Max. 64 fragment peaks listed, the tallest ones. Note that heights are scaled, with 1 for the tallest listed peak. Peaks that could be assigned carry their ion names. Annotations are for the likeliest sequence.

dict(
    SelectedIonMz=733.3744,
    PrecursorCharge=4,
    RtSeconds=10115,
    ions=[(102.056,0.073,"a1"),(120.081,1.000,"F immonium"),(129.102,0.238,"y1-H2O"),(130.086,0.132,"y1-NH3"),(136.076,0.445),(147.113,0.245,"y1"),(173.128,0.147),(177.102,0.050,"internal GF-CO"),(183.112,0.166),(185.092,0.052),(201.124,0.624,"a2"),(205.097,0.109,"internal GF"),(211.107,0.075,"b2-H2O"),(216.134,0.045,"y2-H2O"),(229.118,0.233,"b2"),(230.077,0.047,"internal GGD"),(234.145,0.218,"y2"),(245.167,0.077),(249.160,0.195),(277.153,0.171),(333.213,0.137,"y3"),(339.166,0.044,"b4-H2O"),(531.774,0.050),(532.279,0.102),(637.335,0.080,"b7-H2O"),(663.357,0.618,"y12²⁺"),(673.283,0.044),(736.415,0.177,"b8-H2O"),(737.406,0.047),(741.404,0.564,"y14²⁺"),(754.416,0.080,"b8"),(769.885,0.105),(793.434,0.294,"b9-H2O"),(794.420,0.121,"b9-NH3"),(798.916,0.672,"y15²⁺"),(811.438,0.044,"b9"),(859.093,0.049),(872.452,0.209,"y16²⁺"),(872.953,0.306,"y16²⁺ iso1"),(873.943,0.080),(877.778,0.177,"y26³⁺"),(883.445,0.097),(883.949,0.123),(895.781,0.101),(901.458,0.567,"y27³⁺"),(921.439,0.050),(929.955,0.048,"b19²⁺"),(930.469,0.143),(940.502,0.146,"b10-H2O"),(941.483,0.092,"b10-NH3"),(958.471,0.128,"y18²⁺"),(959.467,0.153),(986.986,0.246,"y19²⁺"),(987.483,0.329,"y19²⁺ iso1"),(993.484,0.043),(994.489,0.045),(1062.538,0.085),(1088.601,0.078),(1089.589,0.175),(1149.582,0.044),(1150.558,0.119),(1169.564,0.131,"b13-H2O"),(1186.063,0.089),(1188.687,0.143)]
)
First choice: EVAGARAVGFGGDFDGVPRVPEGLEDVSK
Estimated confidence: almost certain, 99%
PTMs: none
Molecular formula: C128H200N36O43
Precursor error: +3.9 ppm
Bond coverage: 14 of 28
Protein match: Dipeptidase 1 (DPEP1, P16444)
Residues the ladder does not order: E1-V2, G4-V8, G12-D13, G16-V17, P18-R19, V20-D26

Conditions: The analysed material came from Homo sapiens. Conditions of this sample: material: colorectal tissue, microdissected cells (FFPE); clinical group: cancer. Protease: trypsin. Fragmentation | HCD.